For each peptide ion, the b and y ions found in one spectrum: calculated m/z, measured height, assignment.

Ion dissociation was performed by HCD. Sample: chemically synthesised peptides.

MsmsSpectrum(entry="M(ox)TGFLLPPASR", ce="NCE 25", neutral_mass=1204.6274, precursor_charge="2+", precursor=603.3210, masses=np.array([249.0903,306.1118,430.2408,453.1802,527.2936,566.2643,640.3777,679.3484,753.4617,900.5302,957.5516,1058.5994]), heights=np.array([0.180,0.040,0.040,0.110,1.000,0.110,0.300,0.120,0.230,0.080,0.160,0.020]), ann=["b2","b3","y4","b4","y5","b5","y6","b6","y7","y8","y9","y10"])

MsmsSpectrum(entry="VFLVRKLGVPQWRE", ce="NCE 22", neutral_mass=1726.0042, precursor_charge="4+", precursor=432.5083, masses=np.array([148.0604,245.6241,247.1441,304.1616,338.2271,358.1797,360.2282,370.5780,413.2642,457.3027,490.2408,494.2964,506.8369,527.3243,543.3192,555.3633,618.2994,619.3926,715.3522,913.5982]), heights=np.array([0.091,0.023,0.227,0.091,0.045,0.614,0.045,0.136,0.091,0.114,0.886,0.591,0.159,0.068,1.000,0.114,0.182,0.045,0.159,0.091]), ann=["y1","y3^2","b2","y2","b9^3","y5^2","b3","b10^3","b11^3","b8^2","y3","y12^3","b9^2","b13^3","y13^3","b10^2","y4","b11^2","y5","b8"])

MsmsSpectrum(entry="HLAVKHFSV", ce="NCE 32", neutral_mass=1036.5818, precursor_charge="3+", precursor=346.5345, masses=np.array([118.0863,205.1183,251.1503,322.1874,343.7085,417.2427,421.2558,460.7587,489.2456,549.3508,617.3406]), heights=np.array([0.320,0.180,1.000,0.350,0.110,0.050,0.240,0.020,0.040,0.090,0.040]), ann=["y1","y2","b2","b3","b6^2","b7^2","b4","b8^2","y4","b5","y5"])

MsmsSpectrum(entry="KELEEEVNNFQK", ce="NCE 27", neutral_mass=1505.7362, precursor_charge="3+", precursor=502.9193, masses=np.array([147.1128,258.1448,275.1714,315.1607,325.6665,371.2289,375.2007,379.6820,422.2398,500.2715,536.2827,543.2591,616.7933,629.3141,650.3256,749.3940,758.3567,857.4251,878.4366,971.4680,1085.5110]), heights=np.array([0.150,0.130,0.090,0.010,0.060,0.150,0.060,0.040,0.140,0.220,0.260,0.030,0.020,0.380,1.000,0.260,0.910,0.130,0.050,0.040,0.040]), ann=["y1","b2","y2","b5^2","y5^2","b3","y6^2","b6^2","y3","b4","y4","b9^2","b10^2","b5","y5","y6","b6","b7","y7","b8","b9"])

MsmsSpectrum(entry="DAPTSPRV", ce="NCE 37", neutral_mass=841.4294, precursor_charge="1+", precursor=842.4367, masses=np.array([187.0713,274.1874,284.1241,371.2401,385.1718,458.2722,472.2038,656.3726,725.3577,727.4097]), heights=np.array([0.020,0.010,0.040,0.140,0.020,0.040,0.020,0.110,0.030,1.000]), ann=["b2","y2","b3","y3","b4","y4","b5","y6","b7","y7"])

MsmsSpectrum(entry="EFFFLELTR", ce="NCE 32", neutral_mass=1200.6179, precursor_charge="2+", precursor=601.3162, masses=np.array([175.1190,276.1666,277.1183,389.2507,389.7265,424.1867,463.2607,518.2933,631.3774,778.4457,925.5142,1072.5826]), heights=np.array([0.100,0.110,0.350,0.270,0.020,0.080,0.010,0.660,1.000,0.920,0.790,0.020]), ann=["y1","y2","b2","y3","y6^2","b3","y7^2","y4","y5","y6","y7","y8"])

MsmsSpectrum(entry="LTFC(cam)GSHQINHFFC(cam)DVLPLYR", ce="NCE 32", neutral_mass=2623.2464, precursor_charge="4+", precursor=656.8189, masses=np.array([175.1190,215.1390,274.6632,331.2052,338.1823,451.2664,548.3191,622.2680,648.3011,661.4032,666.2916,733.8661,755.0227,760.4716,803.3505,804.0455,837.7281,847.4296,875.4985,911.4589,931.4091,932.8983,979.9883,982.4326,1035.5292,1044.4932,1052.0151,1132.0304,1158.5360,1182.5975,1329.6660]), heights=np.array([0.140,0.150,0.220,0.020,0.050,0.090,1.000,0.030,0.070,0.180,0.020,0.010,0.040,0.070,0.010,0.100,0.060,0.040,0.050,0.020,0.020,0.450,0.020,0.140,0.110,0.030,0.040,0.030,0.020,0.140,0.040]), ann=["y1","b2","y4^2","y5^2","y2","y3","y4","b15^3","b11^2","y5","b6","y11^2","y18^3","y6","b7","y19^3","y20^3","y13^2","y7","y14^2","b8","b15^2","y15^2","b16^2","y8","b9","y17^2","y18^2","b10","y9","y10"])

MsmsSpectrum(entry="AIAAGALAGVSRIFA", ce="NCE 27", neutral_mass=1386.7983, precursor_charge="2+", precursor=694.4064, masses=np.array([185.1284,237.1234,256.1656,327.2027,350.2074,384.2242,455.2613,467.2794,506.3085,519.8063,566.8273,568.3453,576.3484,593.3406,602.3458,639.3824,692.4090,696.4039,749.4304,795.4723,820.4676,882.5043,933.5516,1004.5887,1038.6055,1061.6102,1132.6473,1151.6896,1203.6844]), heights=np.array([0.330,0.290,0.450,0.170,0.040,0.280,0.580,0.020,0.110,0.110,0.010,0.300,0.030,0.310,0.020,0.200,0.140,0.060,1.000,0.050,0.880,0.030,0.480,0.140,0.130,0.430,0.180,0.240,0.190]), ann=["b2","y2","b3","b4","y3","b5","b6","y9^2","y4","b12^2","y12^2","b7","b13^2","y5","y13^2","b8","y6","b9","y7","b10","y8","b11","y9","y10","b12","y11","y12","b13","y13"])

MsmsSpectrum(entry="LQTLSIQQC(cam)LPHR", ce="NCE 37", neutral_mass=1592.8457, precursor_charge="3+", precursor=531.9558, masses=np.array([175.1190,205.1190,242.1499,312.1779,343.1976,409.2306,469.7349,522.3147,543.3137,569.7929,682.3453,810.4039,938.4625,1051.5465,1138.5786]), heights=np.array([0.430,0.030,0.370,0.120,0.110,1.000,0.030,0.200,0.090,0.030,0.370,0.480,0.420,0.160,0.310]), ann=["y1","y3^2","b2","y2","b3","y3","y7^2","y4","b5","y9^2","y5","y6","y7","y8","y9"])

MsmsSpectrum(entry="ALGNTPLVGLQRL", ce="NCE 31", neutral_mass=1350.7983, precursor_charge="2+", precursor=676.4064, masses=np.array([185.1284,242.1499,288.2030,356.1928,416.2616,448.2898,457.2405,498.8137,529.3456,586.3671,685.4355,766.4457,798.5196,895.5724,996.6201,1110.6630,1167.6844]), heights=np.array([0.160,0.050,0.040,0.050,0.070,0.140,0.130,0.040,0.040,0.410,0.190,0.010,0.070,1.000,0.120,0.030,0.170]), ann=["b2","b3","y2","b4","y3","y8^2","b5","y9^2","y4","y5","y6","b8","y7","y8","y9","y10","y11"])